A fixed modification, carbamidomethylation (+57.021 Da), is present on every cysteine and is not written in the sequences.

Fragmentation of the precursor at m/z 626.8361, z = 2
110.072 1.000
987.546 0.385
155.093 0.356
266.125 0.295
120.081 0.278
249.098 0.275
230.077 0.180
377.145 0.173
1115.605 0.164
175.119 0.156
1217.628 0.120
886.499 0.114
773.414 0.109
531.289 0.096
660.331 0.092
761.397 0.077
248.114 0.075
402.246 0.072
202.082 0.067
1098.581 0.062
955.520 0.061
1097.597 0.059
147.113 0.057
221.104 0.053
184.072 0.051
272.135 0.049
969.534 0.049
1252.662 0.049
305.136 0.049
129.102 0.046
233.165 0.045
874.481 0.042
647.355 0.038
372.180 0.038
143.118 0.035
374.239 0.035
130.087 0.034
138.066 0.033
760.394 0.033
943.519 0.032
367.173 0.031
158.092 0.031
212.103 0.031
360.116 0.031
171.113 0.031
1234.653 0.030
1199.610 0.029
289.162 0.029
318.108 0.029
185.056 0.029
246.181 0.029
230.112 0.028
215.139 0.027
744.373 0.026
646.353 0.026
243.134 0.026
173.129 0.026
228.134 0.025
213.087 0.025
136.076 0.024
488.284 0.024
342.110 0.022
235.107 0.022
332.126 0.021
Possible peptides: {"HQTLLEEINR": "99%"}
Mods: none | Monoisotopic mass: 1251.6571 Da | Precursor mass error: +0.4 ppm | Share of listed intensity explained: 59% | Backbone bonds with an ion: 9 of 9 | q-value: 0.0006 | Neutral mass: 1251.658 Da | Residues the ladder does not order: none
What each peak is: y1 175.119; y2 289.162; y3 402.246; y4 531.289; y5 660.331; y6 773.414; y7 886.499; y8 987.546; y9 1115.605; b2 266.125; b3 367.173; y1-NH3 158.092; y2-NH3 272.135; y8-H2O 969.534; y9-H2O 1097.597; y9-NH3 1098.581; b2-H2O 248.114; b2-NH3 249.098; precursor 1252.662; internal QT-H2O 212.103; internal TL 215.139; internal IN 228.134; internal QT 230.112; internal LE 243.134; H immonium 110.072

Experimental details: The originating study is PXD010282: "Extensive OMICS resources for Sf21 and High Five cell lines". Species in the dataset: Spodoptera frugiperda and Trichoplusia ni. The peptides come from proteins digested with trypsin. Note that fragments of known charge are reported as if singly charged.